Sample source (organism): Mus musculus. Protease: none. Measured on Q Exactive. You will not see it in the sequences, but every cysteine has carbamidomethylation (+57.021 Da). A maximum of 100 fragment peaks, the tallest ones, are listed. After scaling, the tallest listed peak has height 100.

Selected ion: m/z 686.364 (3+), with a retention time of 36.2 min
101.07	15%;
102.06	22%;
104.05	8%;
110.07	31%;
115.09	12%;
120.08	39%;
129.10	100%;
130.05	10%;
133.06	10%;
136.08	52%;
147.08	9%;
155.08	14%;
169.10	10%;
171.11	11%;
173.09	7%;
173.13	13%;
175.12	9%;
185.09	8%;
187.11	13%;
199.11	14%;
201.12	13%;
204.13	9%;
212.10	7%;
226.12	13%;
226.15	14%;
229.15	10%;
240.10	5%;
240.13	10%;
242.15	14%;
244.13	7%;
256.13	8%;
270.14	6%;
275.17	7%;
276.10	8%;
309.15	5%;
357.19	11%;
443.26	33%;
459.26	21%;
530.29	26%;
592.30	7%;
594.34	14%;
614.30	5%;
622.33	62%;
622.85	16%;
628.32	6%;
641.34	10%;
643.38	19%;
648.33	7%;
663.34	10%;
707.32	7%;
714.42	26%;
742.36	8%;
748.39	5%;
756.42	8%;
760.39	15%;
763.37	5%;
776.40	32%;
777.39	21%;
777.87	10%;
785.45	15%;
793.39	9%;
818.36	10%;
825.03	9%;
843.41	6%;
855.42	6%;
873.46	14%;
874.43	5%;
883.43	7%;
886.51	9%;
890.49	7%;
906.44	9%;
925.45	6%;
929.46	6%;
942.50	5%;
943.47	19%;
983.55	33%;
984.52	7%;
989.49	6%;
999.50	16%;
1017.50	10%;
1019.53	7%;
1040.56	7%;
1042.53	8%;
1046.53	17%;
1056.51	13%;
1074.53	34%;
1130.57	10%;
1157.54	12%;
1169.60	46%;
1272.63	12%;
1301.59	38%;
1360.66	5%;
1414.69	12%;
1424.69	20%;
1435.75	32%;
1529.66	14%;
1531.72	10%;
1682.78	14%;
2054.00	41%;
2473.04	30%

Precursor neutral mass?
That works out to 2056.070 Da: (m/z − 1.00728) × 3.

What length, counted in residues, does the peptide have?
A total of 23 residues.

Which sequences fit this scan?
AERPPAPGPGSGPTAALSPAAGK [99%]

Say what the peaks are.
| m/z | ion |
|---|---|
| 204.13 | y2+ |
| 275.17 | y3+ |
| 443.26 | y5+ |
| 530.29 | y6+ |
| 643.38 | y7+ |
| 714.42 | y8+ |
| 785.45 | y9+ |
| 886.51 | y10+ |
| 983.55 | y11+ |
| 1040.56 | y12+ |
| 641.34 | y15++ |
| 1435.75 | y17+ |
| 357.19 | b3+ |
| 622.33 | b6+ |
| 776.40 | b8+ |
| 873.46 | b9+ |
| 1017.50 | b11+ |
| 1074.53 | b12+ |
| 1272.63 | b14+ |
| 1414.69 | b16+ |
| 129.10 | y1-H2O+ |
| 187.11 | y2-NH3+ |
| 984.52 | y22-H2O++ |
| 999.50 | b11-H2O+ |
| 1056.51 | b12-H2O+ |
| 663.34 | b15-H2O++ |
| 173.09 | a2+ |
| 594.34 | a6+ |
| 1046.53 | a12+ |
| 212.10 | internal GPG |
| 226.12 | internal APG |
| 240.13 | internal PAA |
| 244.13 | internal TAA |
| 256.13 | internal GPT |
| 270.14 | internal PTA |
| 309.15 | internal PGPG |
| 102.06 | immonium E |

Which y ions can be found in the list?
y2, y3, y5, y6, y7, y8, y9, y10, y11, y12, y15 and y17.